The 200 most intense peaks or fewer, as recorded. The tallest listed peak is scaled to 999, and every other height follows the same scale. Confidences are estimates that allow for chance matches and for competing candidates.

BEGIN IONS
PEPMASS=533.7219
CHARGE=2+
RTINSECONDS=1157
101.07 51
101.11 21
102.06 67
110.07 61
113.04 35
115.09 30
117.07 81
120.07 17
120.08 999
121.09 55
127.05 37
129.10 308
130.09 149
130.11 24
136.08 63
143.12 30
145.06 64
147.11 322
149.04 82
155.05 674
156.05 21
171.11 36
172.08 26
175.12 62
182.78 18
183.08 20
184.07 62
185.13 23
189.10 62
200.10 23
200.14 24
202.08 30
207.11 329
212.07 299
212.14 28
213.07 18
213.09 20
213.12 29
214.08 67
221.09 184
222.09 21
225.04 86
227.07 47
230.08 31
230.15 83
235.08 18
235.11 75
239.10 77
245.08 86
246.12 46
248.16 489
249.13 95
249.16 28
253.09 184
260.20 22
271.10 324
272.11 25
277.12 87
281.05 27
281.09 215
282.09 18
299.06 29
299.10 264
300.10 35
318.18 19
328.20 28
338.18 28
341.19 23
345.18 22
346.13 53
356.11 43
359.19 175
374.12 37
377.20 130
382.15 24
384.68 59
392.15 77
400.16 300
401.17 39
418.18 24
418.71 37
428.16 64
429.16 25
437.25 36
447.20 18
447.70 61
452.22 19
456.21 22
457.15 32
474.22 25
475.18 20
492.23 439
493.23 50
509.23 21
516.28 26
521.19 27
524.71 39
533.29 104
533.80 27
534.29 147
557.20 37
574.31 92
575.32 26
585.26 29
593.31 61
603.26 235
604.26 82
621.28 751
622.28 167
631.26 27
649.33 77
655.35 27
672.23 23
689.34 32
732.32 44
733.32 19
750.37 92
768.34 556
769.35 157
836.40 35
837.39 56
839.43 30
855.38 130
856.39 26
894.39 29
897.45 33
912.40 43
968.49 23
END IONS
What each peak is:
- imm(K), 101.11
- imm(E), 102.06
- int. GS-CO, 117.07
- imm(F), 120.08
- imm(F) iso1, 121.09
- a2, 127.05
- y1-H2O, 129.10
- y1-NH3, 130.09
- y1-H2O iso1, 130.11
- int. GS, 145.06
- y1, 147.11
- b2, 155.05
- b2 iso1, 156.05
- a3, 184.07
- int. SF-CO, 207.11
- b3, 212.07
- b3 iso1, 213.07
- int. ED-H2O, 227.07
- y2-H2O, 230.15
- int. SF, 235.11
- int. ED, 245.08
- y2, 248.16
- int. FE-CO, 249.13
- a4, 271.10
- a4 iso1, 272.11
- int. FE, 277.12
- b4-H2O, 281.09
- b4-H2O iso1, 282.09
- b4, 299.10
- b4 iso1, 300.10
- int. DET, 346.13
- int. EDE-H2O, 356.11
- y3-H2O, 359.19
- int. EDE, 374.12
- y3, 377.20
- y6²⁺, 384.68
- int. FED, 392.15
- b5-H2O, 428.16
- y8-H2O²⁺, 447.70
- y4-H2O, 474.22
- y4, 492.23
- y4 iso1, 493.23
- int. FEDE, 521.19
- prec-H2O²⁺, 524.71
- b6-H2O, 557.20
- y5-H2O, 603.26
- y5-H2O iso1, 604.26
- y5, 621.28
- y5 iso1, 622.28
- b7-H2O, 672.23
- y6, 768.34
- y6 iso1, 769.35
- y7, 855.38
- y8-H2O, 894.39
- y8, 912.40
First choice: GN[-17.0265]GSFEDETK, likely

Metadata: Organism(s): Saccharomyces cerevisiae. Experimental condition: material: mitochondria; genotype: wild type; method: Orbitrap Exploris 480, DDA positive mode. Proteins were subjected to digestion with trypsin. The peptide ions were fragmented by HCD.